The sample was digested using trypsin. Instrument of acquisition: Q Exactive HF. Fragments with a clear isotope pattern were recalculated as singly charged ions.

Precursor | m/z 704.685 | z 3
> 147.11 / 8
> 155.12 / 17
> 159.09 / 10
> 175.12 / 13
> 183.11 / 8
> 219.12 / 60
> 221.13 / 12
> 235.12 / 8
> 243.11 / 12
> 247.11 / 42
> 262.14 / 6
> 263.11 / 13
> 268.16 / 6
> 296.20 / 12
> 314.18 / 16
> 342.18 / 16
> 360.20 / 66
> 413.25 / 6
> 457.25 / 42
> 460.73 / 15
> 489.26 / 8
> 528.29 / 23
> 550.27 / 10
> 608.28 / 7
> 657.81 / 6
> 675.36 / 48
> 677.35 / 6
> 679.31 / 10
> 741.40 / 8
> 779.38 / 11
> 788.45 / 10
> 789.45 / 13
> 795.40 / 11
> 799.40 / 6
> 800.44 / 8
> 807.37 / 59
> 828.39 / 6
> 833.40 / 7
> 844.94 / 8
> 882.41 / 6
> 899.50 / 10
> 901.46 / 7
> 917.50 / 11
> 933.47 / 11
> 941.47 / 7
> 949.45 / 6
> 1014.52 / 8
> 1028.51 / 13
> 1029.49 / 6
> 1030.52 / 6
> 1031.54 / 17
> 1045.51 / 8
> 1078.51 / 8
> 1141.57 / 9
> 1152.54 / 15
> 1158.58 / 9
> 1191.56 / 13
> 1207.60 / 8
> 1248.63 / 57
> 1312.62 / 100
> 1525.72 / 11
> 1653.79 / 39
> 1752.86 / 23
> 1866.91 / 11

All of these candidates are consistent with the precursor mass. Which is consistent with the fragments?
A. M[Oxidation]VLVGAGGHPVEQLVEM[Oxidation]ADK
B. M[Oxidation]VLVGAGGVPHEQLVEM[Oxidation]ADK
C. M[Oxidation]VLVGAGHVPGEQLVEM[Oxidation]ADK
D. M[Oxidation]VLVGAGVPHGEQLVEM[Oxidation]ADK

M[Oxidation]VLVGAGGVPHEQLVEM[Oxidation]ADK, candidate B. A count of matched b and y ions gives 10 for A, 13 for B, 11 for C and 11 for D.

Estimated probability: 0.99
Labelled peaks: y_1 = 147.11, b_2-CH4SO = 183.11, a_2 = 219.12, internal GAGG = 243.11, b_2 = 247.11, y_2 = 262.14, b_3-CH4SO = 296.20, b_3-H2O = 342.18, b_3 = 360.20, y_10++ = 608.28, b_9 = 800.44, y_18++ = 933.47, y_8 = 949.45, y_9 = 1078.51, y_11-CH4SO = 1248.63, y_11 = 1312.62, y_14 = 1525.72, y_16 = 1653.79, y_17 = 1752.86